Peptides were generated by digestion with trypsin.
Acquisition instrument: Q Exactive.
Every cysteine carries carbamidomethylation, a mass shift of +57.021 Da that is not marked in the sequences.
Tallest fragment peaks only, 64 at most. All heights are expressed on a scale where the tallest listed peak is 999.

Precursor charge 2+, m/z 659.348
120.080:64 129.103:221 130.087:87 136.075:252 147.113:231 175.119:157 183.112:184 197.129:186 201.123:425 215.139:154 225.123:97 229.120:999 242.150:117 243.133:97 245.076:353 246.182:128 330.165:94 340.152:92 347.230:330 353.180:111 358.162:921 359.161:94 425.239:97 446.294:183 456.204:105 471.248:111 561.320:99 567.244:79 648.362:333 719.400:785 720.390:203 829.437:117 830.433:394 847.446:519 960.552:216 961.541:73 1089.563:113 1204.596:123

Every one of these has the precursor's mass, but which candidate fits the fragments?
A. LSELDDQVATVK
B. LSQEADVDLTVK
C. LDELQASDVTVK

Candidate C. Matching the b and y ions to the spectrum gives 6 for A, 5 for B and 14 for C.

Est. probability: 99%
Annotation: 129.103 [y1-H2O+], 130.087 [y1-NH3+], 147.113 [y1+], 201.123 [a2+], 215.139 [int. EL-CO], 225.123 [int. EL-H2O], 229.120 [b2+], 242.150 [int. LQ], 243.133 [int. EL], 245.076 [int. DE], 246.182 [y2+], 330.165 [a3+], 340.152 [b3-H2O+], 347.230 [y3+], 358.162 [b3+], 446.294 [y4+], 471.248 [b4+], 561.320 [y5+], 648.362 [y6+], 719.400 [y7+], 829.437 [y8-H2O+], 830.433 [y8-NH3+], 847.446 [y8+], 960.552 [y9+], 1089.563 [y10+], 1204.596 [y11+]